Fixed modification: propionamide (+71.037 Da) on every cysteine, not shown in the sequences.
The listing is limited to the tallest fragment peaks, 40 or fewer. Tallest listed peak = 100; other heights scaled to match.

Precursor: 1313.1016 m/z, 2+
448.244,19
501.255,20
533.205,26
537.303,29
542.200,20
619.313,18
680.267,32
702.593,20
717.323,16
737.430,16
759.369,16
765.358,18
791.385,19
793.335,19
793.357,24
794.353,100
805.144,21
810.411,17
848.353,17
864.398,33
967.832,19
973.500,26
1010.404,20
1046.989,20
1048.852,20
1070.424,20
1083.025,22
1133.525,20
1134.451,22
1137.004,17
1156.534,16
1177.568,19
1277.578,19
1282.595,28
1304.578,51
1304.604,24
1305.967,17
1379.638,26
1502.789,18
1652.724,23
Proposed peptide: CGETAFIAPQCEM(ox)IPIEWVCR
ID confidence: 0.90
Modifications: oxidation on M13
Elemental formula: C114H177N29O34S4
Calculated monoisotopic mass: 2624.1896 Da
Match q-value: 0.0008
Protein: Bifunctional phosphoribosylaminoimidazole carboxylase/phosphoribosylaminoimidazole succinocarboxamide synthetase (PAICS, P22234)
Order taken from the database: C1-A5, P9-I14, P15-W18, V19-R21
Peak annotations:
448.244,19 [y3+]
501.255,20 [unknown]
533.205,26 [b5+]
537.303,29 [unknown]
542.200,20 [unknown]
619.313,18 [unknown]
680.267,32 [b6+]
702.593,20 [unknown]
717.323,16 [unknown]
737.430,16 [unknown]
759.369,16 [unknown]
765.358,18 [unknown]
791.385,19 [unknown]
793.335,19 [unknown]
793.357,24 [b7+]
794.353,100 [unknown]
805.144,21 [unknown]
810.411,17 [unknown]
848.353,17 [unknown]
864.398,33 [b8+]
967.832,19 [unknown]
973.500,26 [y7+]
1010.404,20 [unknown]
1046.989,20 [unknown]
1048.852,20 [unknown]
1070.424,20 [unknown]
1083.025,22 [unknown]
1133.525,20 [unknown]
1134.451,22 [unknown]
1137.004,17 [unknown]
1156.534,16 [unknown]
1177.568,19 [unknown]
1277.578,19 [unknown]
1282.595,28 [unknown]
1304.578,51 [parent-NH3++]
1304.604,24 [unknown]
1305.967,17 [unknown]
1379.638,26 [unknown]
1502.789,18 [unknown]
1652.724,23 [b14+]

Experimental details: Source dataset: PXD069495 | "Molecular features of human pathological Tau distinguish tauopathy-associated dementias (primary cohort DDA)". The sample analysed here came from Homo sapiens. Sample details: material: cerebral cortex; clinical group: chronic traumatic encephalopathy; extract: sarkosyl-insoluble fraction. enzyme=trypsin. For these measurements the instrument was timsTOF Pro.